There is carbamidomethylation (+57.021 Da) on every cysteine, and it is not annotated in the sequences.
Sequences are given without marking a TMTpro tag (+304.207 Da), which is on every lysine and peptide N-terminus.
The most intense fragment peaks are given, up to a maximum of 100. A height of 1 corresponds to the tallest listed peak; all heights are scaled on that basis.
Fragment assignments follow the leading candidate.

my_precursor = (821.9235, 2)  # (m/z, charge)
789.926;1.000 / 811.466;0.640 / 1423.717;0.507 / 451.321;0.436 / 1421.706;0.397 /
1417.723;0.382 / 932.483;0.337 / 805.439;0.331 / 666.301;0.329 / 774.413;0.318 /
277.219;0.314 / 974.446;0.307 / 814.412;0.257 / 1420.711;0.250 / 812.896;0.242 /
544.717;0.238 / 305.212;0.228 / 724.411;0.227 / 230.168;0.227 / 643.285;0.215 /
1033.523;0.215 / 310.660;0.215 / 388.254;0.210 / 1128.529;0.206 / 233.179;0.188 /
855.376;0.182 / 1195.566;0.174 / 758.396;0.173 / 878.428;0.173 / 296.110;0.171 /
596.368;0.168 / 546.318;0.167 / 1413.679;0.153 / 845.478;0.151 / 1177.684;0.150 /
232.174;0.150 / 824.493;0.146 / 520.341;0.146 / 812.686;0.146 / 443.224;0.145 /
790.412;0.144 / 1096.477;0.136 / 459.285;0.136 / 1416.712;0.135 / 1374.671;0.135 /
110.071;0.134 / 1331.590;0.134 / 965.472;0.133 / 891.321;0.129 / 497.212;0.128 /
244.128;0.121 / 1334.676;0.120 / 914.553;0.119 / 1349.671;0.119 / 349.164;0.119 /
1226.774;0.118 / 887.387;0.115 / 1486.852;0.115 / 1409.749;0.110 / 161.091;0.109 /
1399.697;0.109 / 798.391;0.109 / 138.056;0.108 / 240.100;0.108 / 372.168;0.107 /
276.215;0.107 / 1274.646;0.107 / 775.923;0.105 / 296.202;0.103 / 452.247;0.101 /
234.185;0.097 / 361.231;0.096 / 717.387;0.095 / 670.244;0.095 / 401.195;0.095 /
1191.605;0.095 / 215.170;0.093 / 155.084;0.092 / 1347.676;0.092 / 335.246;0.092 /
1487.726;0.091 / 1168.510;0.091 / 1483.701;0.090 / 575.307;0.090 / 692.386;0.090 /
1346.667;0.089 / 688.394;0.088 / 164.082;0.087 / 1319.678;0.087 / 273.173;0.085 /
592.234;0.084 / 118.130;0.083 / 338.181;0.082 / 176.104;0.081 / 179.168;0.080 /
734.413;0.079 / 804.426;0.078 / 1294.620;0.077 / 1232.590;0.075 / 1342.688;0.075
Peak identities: 451.32 -> y1, 774.41 -> y3, 932.48 -> y5, 1033.52 -> y6, 1191.61 -> y8, 452.25 -> b1, 798.39 -> b5, 459.29 -> b2-CH4SO, 546.32 -> b3-CH4SO, 805.44 -> b6-CH4SO, 965.47 -> b7-CH4SO, 1128.53 -> b8-CH4SO, 789.93 -> precursor-CH4SO(2+), 305.21 -> intact tag
Match: M[+15.9949]ASTSACYK, probability 0.75
Observed mass: 1641.832 Da

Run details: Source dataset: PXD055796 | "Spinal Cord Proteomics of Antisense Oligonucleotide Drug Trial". Sampled organism(s): Homo sapiens. Sample conditions: run type: fraction series; material: spinal cord tissue; extract: high-pH reversed-phase peptide fraction; fraction: 05. Enzyme: trypsin. Mass spectrometer Orbitrap Astral, fragmentation HCD.